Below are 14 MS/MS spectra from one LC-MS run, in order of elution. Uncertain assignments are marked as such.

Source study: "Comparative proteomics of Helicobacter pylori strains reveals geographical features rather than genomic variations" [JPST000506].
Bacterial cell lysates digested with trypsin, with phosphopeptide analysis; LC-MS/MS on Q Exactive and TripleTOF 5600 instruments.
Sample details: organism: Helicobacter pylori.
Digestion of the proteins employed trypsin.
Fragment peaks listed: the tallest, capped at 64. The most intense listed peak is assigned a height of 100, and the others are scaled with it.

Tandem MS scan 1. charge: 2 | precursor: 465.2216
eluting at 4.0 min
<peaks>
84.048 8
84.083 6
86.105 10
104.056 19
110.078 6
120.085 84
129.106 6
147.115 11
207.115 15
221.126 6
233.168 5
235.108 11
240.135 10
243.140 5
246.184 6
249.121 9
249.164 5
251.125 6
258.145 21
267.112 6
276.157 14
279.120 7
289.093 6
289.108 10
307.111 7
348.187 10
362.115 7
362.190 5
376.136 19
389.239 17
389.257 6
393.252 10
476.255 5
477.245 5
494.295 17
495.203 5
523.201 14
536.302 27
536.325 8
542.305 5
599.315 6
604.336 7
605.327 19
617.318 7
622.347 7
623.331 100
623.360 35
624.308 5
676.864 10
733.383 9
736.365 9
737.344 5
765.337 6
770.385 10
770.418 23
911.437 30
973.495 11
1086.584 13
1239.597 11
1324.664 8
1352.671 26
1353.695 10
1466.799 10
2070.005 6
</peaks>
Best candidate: (fo)-MFSFLEK 85% / something else 15%
Formula: C44H64N8O12S
Monoisotopic mass: 928.4364 Da
Fragment matches: y1 (147.115) | y2-H2O (258.145) | y2 (276.157) | a2 (279.120) | b2 (307.111) | b3-H2O (376.136) | y3 (389.239) | b4-H2O (523.201) | y4 (536.302) | y5-H2O (605.327) | y5 (623.331) | b6-H2O (765.337) | y6 (770.418)

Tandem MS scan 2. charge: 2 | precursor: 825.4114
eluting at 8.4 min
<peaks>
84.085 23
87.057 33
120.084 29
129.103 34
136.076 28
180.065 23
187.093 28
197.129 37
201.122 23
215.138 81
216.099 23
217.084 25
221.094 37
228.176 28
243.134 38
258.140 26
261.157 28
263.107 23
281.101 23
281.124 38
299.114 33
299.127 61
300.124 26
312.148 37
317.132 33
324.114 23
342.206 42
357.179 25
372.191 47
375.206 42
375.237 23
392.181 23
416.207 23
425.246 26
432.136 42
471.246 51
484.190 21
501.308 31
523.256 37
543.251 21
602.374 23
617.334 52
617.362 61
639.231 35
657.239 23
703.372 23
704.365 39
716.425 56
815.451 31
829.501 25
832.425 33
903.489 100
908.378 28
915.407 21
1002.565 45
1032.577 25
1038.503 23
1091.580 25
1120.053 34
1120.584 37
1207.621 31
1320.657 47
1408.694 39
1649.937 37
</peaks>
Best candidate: EISN(deam)NDFLVEILDK 45% / EISNN(deam)DFLVEILDK 10% / something else 45%
The site of the modification is ambiguous.
Fragment matches, taking the likeliest candidate: y1-H2O (129.103) | a2 (215.138) | b2 (243.134) | y5 (617.362) | b6-NH3 (657.239) | y12++ (704.365) | y6 (716.425) | y7 (829.501) | y9 (1091.580) | y11 (1320.657)

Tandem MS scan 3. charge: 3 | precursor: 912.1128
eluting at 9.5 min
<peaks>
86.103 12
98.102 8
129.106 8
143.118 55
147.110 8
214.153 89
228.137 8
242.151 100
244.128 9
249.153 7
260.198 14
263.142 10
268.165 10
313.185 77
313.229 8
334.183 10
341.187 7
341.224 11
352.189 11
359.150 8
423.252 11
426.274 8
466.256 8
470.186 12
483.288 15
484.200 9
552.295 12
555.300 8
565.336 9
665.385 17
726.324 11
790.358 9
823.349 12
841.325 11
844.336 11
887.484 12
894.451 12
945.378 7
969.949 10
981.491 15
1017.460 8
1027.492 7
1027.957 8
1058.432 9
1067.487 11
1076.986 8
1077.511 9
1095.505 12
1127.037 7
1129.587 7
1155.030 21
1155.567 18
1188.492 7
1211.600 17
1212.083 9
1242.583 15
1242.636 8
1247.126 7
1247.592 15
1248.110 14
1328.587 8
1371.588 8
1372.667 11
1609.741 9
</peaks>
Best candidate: (cam)-LAALGVVDSEITHEFNSNDLEYLK 70% / something else 30%
Fragment matches: a1 (143.118) | y1 (147.110) | a2 (214.153) | b2 (242.151) | y2 (260.198) | b3 (313.185) | y3 (423.252) | b4 (426.274) | b5 (483.288) | y4 (552.295) | y5 (665.385) | y7 (894.451) | y16++ (969.949) | y8 (981.491) | y18++ (1076.986) | y9-H2O (1077.511) | y9 (1095.505) | y20++ (1155.030) | y21++ (1211.600) | y10 (1242.583) | y22++ (1247.126) | y13 (1609.741)

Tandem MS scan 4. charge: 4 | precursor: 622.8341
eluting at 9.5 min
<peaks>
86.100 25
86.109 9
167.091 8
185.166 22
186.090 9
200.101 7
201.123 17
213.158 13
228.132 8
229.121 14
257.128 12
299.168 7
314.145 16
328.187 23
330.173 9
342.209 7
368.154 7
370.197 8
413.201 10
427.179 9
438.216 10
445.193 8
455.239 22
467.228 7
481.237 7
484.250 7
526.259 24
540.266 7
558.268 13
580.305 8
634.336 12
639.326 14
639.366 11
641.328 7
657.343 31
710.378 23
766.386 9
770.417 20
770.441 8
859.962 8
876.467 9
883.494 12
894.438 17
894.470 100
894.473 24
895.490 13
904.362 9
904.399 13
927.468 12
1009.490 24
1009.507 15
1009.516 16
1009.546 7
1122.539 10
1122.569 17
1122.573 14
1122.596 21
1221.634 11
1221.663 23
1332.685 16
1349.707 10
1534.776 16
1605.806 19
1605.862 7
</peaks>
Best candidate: IVDLSEIIANAQVIDPSALAH(cam)NK 70% / something else 30%
Fragment matches: a2 (185.166) | b2 (213.158) | NAQ internal (314.145) | b3 (328.187) | IDPS internal (413.201) | y3-NH3 (438.216) | DLSE internal (445.193) | y3 (455.239) | b6-H2O (639.326) | y5 (639.366) | b6 (657.343) | b7 (770.441) | y16++ (859.962) | y8-H2O (876.467) | y8 (894.473) | y9 (1009.507) | y10 (1122.596) | y11 (1221.663) | y12-NH3 (1332.685) | y12 (1349.707) | y14 (1534.776) | y15 (1605.862)

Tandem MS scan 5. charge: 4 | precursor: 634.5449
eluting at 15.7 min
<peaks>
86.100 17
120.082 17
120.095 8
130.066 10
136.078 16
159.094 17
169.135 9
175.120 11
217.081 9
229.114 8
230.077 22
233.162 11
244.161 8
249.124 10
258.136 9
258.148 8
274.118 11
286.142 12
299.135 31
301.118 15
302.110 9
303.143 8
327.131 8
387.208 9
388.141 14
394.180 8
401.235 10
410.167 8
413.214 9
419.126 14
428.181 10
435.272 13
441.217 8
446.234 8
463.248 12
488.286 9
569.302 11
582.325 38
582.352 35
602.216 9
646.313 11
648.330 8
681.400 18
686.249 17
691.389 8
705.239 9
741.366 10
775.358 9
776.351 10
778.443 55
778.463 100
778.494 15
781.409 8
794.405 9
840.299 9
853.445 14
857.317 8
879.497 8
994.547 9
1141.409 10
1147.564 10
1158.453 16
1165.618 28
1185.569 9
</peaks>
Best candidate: YYTEEGNWDLVGNN(deam)TPVFFIR 70% / YYTEEGNWDLVGN(deam)NTPVFFIR 25%
The site of the modification is ambiguous.
Source protein: Catalase (katA, P77872)
Fragment matches, taking the likeliest candidate: immonium F (120.082) | immonium Y (136.078) | immonium W (159.094) | y1 (175.120) | a2 (299.135) | EGN internal (301.118) | b2 (327.131) | b3-H2O (410.167) | b3 (428.181) | y3 (435.272) | y5 (681.400) | y6 (778.463) | b7-NH3 (840.299) | b7 (857.317) | y7 (879.497) | y8 (994.547) | b9-NH3 (1141.409) | b9 (1158.453) | y10 (1165.618)

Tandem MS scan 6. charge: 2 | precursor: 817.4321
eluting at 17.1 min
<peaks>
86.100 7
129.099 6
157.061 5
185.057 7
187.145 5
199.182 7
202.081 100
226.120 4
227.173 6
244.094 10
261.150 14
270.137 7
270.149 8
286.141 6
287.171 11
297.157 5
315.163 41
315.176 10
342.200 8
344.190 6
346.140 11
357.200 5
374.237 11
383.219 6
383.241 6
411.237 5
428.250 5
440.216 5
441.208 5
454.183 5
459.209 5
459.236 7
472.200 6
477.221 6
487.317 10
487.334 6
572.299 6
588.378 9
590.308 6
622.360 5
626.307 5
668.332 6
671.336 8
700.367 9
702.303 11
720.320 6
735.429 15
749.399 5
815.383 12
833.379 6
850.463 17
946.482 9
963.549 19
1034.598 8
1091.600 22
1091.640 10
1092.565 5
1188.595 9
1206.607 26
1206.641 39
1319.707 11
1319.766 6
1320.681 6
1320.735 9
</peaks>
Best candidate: SNLLDGALDFTLLNK 99%
Formula: C73H120N18O24
Monoisotopic mass: 1632.8723 Da
Fragment matches: b2-NH3 (185.057) | b2 (202.081) | LL internal (227.173) | DGA internal (244.094) | y2 (261.150) | LDG internal (286.141) | a3 (287.171) | b3-H2O (297.157) | b3 (315.163) | LLD internal (342.200) | y3 (374.237) | b4 (428.250) | y4 (487.317) | y5 (588.378) | b7 (671.336) | y6 (735.429) | y7 (850.463) | y8 (963.549) | y9 (1034.598) | y10 (1091.600) | y11 (1206.641) | y12 (1319.707)

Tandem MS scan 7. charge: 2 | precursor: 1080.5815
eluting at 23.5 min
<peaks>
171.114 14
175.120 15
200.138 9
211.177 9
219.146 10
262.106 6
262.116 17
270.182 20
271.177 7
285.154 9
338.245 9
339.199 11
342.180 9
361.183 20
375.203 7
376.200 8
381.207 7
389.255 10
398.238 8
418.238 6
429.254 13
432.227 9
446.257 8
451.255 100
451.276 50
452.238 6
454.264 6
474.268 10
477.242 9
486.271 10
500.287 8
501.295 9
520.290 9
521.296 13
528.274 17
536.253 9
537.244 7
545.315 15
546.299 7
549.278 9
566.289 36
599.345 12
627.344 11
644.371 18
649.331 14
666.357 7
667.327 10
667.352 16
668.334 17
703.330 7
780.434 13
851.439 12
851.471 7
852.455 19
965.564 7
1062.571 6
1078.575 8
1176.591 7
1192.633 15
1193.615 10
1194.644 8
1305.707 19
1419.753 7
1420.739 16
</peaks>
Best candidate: VAVFNLPNLNNLAITS(fo)YIR 50% / VAVFNLPNLNNLAITS(fo)YLR 40%
Mass alone cannot separate the I and L versions.
Fragment matches, taking the likeliest candidate: b2 (171.114) | y1 (175.120) | b3 (270.182) | y2-NH3 (271.177) | NLN internal (342.180) | FNL internal (375.203) | AVFN internal (432.227) | VFNL internal (474.268) | y4 (566.289) | b6-NH3 (627.344) | b6 (644.371) | y5-H2O (649.331) | PNLNNL internal (666.357) | y5 (667.352) | y6 (780.434) | y7 (851.471) | y9 (1078.575) | y10 (1192.633) | y11 (1305.707) | y12 (1419.753)

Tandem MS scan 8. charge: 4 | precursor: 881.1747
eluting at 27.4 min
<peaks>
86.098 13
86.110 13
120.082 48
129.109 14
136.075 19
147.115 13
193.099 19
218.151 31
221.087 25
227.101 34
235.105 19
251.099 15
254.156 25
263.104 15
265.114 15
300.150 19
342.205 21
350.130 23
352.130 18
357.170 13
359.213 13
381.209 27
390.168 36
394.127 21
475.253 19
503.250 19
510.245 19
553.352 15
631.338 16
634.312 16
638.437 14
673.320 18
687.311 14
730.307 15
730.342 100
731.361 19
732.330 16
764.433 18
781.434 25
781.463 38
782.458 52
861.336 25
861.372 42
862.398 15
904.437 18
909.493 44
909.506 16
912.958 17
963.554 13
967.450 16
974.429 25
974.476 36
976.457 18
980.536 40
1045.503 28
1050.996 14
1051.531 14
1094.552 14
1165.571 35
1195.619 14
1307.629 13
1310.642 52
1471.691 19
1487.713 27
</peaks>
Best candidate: RPSVLLDAGAN(deam)TDC(cam)KPEYLIDFALMGYEYAK 45% / RPSVLLDAGANTDC(cam)KPEYLIDFALMGYEYAK with an M+1 precursor 40% / something else 15%
The 1 Da shift has two readings: isotope or deamidation.
Source protein: Phosphate acyltransferase (plsX, O24993)
Fragment matches, taking the likeliest candidate: immonium L/I (86.098) | immonium F (120.082) | immonium Y (136.075) | y1 (147.115) | y2 (218.151) | PE internal (227.101) | b2 (254.156) | DF internal (263.104) | LLD internal (342.205) | MGY internal (352.130) | y3 (381.209) | PEY internal (390.168) | PEYL internal (503.250) | b5 (553.352) | y5 (673.320) | y6 (730.342) | PEYLID internal (731.361) | b7-NH3 (764.433) | b7 (781.463) | y7 (861.372) | b17-H2O++ (904.437) | b9 (909.506) | y8 (974.476) | b10 (980.536) | y9 (1045.503) | b19++ (1051.531) | b21++ (1165.571) | b14 (1471.691)

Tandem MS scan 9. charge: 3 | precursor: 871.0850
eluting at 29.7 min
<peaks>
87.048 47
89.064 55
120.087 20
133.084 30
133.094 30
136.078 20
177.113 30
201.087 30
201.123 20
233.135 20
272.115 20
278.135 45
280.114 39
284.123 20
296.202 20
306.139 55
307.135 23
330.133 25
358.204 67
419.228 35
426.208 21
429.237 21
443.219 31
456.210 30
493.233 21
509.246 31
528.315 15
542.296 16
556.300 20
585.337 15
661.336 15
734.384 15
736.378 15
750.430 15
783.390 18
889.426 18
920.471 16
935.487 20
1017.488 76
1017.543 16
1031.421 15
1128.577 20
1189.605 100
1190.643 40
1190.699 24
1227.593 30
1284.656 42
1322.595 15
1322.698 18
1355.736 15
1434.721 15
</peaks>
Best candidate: RSSSINTSRIDHLYEDLHSDHK with an M+1 precursor 60% / something else 40%
Fragment matches: immonium Y (136.078) | y7++ (426.208) | b13++ (734.384) | y6 (736.378) | y14++ (889.426) | y21++ (1227.593)

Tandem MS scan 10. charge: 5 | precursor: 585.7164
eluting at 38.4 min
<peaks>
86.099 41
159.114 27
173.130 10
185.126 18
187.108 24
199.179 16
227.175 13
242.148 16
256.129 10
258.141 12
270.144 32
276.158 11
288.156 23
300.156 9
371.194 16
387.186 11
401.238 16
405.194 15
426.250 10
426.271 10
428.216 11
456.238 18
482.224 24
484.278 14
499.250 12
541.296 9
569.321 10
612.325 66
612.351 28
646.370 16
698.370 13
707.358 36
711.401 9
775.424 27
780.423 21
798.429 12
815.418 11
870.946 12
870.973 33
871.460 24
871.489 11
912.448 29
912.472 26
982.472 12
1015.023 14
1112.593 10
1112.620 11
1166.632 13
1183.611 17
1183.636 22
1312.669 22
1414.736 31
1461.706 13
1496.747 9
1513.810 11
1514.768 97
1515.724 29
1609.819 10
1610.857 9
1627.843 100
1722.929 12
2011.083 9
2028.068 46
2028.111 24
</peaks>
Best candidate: IALQN(deam)AVSVSSLLLTTEATVHEIKEEK 95%
Formula: C128H218N32O45
Monoisotopic mass: 2923.5754 Da
Source protein: Chaperonin GroEL (groEL, P42383)
Fragment matches: b2 (185.126) | VS internal (187.108) | LL-CO internal (199.179) | LL internal (227.175) | LQ internal (242.148) | y2-H2O (258.141) | SSL-H2O internal (270.144) | y2 (276.158) | SSL internal (288.156) | y3-H2O (387.186) | SSLL internal (401.238) | y3 (405.194) | b4 (426.271) | ALQN(deam) internal (428.216) | b5 (541.296) | b6 (612.325) | y5 (646.370) | y12-H2O++ (698.370) | y12++ (707.358) | b7 (711.401) | y6 (775.424) | b8-H2O (780.423) | b8 (798.429) | y15++ (870.973) | y7 (912.472) | y9 (1112.593) | b12-H2O (1166.632) | y10 (1183.636) | y11 (1312.669) | y13-H2O (1496.747) | y13 (1514.768) | y14-H2O (1609.819) | y14-NH3 (1610.857) | y14 (1627.843) | y15-H2O (1722.929) | y18-NH3 (2011.083) | y18 (2028.068)

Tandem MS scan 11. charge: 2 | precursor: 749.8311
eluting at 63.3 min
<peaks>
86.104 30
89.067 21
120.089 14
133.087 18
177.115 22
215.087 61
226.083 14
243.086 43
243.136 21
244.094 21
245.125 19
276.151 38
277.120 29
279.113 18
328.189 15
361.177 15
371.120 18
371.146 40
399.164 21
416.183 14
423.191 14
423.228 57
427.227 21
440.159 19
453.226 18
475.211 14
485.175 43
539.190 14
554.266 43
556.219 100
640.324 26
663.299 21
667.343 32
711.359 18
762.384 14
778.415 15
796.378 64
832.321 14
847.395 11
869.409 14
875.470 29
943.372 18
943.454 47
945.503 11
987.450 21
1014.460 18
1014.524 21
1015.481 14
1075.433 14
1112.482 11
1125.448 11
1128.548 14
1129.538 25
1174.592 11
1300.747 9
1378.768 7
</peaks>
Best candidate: C(cam)VQ(-nh3)NAFEIMFEK 60% / C(cam)VQN(-nh3)AFEIMFEK 10% / something else 30%
The site of the modification is ambiguous.
Fragment matches, taking the likeliest candidate: y2 (276.151) | b3 (371.146) | y3 (423.228) | b4 (485.175) | b5-NH3 (539.190) | y4 (554.266) | b5 (556.219) | y5 (667.343) | y6 (796.378) | b7 (832.321) | y7 (943.454) | y9 (1128.548)

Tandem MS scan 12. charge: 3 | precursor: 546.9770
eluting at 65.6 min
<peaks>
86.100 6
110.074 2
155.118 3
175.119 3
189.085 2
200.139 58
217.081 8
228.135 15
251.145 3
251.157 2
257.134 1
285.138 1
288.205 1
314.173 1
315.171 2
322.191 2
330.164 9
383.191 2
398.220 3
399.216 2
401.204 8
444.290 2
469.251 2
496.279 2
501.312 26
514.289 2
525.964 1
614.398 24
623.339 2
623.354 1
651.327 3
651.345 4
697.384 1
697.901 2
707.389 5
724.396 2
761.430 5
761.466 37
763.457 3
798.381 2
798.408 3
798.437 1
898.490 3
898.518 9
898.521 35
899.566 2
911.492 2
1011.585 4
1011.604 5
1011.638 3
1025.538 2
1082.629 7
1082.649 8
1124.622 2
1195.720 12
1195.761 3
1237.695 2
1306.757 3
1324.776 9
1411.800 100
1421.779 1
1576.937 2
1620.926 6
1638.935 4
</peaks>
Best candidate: (cam)-GLSELALHFLGGVLR 70% / something else 30%
Fragment matches: immonium H (110.074) | y1 (175.119) | SE-CO internal (189.085) | a2 (200.139) | SE internal (217.081) | b2 (228.135) | y5++ (251.157) | y2 (288.205) | ELA internal (314.173) | b3 (315.171) | LSE internal (330.164) | LHF internal (398.220) | SELA internal (401.204) | y4 (444.290) | ALHF internal (469.251) | y5 (501.312) | y6 (614.398) | y13-NH3++ (697.901) | y7 (761.466) | y8 (898.521) | y9 (1011.604) | b9 (1025.538) | y10 (1082.649) | y11 (1195.720) | y12-H2O (1306.757) | y12 (1324.776) | y13 (1411.800) | parent (1638.935)

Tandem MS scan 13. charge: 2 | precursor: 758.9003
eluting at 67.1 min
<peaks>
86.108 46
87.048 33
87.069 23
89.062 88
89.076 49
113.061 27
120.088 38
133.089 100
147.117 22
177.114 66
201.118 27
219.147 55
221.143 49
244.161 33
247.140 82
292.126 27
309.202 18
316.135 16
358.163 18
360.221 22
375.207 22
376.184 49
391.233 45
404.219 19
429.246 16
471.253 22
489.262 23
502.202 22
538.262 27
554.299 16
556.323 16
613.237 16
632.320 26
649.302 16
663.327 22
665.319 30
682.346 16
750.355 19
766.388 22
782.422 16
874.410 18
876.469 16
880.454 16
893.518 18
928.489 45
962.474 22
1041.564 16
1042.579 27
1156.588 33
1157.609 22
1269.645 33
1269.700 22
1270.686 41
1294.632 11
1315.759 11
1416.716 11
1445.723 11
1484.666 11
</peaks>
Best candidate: VFLDLFVQ(deam)YFPK 90%
Formula: C78H109N13O18
Monoisotopic mass: 1515.8014 Da
Fragment matches: y1 (147.117) | a2 (219.147) | y2 (244.161) | b2 (247.140) | y3 (391.233) | y4 (554.299) | y6 (782.422) | y8 (1042.579) | y9 (1157.609) | y10 (1270.686)

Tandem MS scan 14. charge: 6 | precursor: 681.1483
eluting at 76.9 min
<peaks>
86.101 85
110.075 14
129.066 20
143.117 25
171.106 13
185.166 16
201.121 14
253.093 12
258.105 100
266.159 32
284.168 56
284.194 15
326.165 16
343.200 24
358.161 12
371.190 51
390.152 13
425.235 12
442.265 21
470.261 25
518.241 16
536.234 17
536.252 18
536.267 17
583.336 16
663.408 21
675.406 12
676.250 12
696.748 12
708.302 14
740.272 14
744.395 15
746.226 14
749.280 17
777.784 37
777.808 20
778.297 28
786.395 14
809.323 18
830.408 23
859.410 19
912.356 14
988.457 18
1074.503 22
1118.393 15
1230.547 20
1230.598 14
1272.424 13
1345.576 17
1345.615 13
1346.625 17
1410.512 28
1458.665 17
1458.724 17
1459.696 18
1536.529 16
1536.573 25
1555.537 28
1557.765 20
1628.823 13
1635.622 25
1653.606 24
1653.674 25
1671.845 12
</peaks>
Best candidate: GAEIVLDGVEYMVLELEDILGIVGSGSC(cam)C(cam)HTNS(fo)HDHK 20% / GAEIVLDGVEYMVLELEDILGIVGSGS(fo)C(cam)C(cam)HTNSHDHK 20% / something else 60%
The site of the modification is ambiguous.
Fragment matches, taking the likeliest candidate: b2 (129.066) | b3 (258.105) | y2-H2O (266.159) | y2 (284.168) | ILG internal (284.194) | b4 (371.190) | b5 (470.261) | y4-H2O (518.241) | y4 (536.252) | b6 (583.336) | y11-H2O++ (696.748) | y13++ (777.784) | y16++ (912.356) | y11 (1410.512) | y13-H2O (1536.573)